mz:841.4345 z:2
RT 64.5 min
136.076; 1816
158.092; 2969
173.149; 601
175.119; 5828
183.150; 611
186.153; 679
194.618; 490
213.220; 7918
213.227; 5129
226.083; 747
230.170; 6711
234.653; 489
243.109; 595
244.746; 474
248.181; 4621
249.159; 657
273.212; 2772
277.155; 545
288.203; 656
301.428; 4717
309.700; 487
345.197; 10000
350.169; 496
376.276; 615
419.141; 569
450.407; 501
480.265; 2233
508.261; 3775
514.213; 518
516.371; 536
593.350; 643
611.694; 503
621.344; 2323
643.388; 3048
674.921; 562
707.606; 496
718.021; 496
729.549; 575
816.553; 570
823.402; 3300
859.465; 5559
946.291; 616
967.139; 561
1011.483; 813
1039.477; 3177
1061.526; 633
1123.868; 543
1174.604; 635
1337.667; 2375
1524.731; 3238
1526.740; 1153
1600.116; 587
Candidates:
1. (+229.16)-DYLSDSELNQLR | 99%
Chemical formula: C69[13C]4H117N18[15N]O26 | Monoisotopic mass: 1680.8522 Da | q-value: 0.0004 | Species: Mus musculus | Precursor neutral mass: 1680.854 Da
Fragment assignments: y1 = 175.12, y2 = 288.20, y5 = 643.39, y7 = 859.47, y9 = 1061.53, y10 = 1174.60, y11 = 1337.67, b1 = 345.20, b2 = 508.26, b3 = 621.34, b5 = 823.40, b7 = 1039.48, y1-NH3 = 158.09, a2 = 480.27, a3 = 593.35, a7 = 1011.48, NQ internal = 243.11, YL-CO internal = 249.16, YL internal = 277.16, SDSE internal = 419.14, imm. Y = 136.08, cleaved tag = 230.17

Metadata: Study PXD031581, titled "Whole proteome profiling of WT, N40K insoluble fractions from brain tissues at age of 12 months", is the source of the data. Sampled organism(s): Mus musculus. Recorded for this sample: run type: fraction series; material: hippocampus; time: 12 months of age; extract: RIPA-insoluble fraction (8 M urea, 2% SDS); tmt mix: wild type and N40K transgenic; fraction: 29. Digestion: trypsin. Peptides were fragmented with HCD and the spectra were recorded on Q Exactive HF.